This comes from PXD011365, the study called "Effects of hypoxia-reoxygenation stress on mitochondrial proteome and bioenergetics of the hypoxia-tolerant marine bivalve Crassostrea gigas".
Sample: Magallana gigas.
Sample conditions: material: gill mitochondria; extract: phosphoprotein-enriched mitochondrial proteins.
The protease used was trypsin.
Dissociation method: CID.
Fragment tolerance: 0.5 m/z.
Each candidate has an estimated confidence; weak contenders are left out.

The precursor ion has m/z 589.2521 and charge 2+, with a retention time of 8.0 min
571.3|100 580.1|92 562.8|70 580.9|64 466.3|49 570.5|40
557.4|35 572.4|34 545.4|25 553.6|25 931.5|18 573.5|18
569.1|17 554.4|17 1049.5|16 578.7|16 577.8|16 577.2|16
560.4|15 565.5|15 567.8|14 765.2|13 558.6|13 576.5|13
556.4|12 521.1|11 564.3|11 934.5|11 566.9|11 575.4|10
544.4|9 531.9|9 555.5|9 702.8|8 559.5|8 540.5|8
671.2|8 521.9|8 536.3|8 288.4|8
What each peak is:
y(7)	934.5
y(8) +D	1049.5
p-H2O^2+	580.1
Potential peptides:
1) KDEQDEEER (45%)
Precursor neutral mass: 1176.490 Da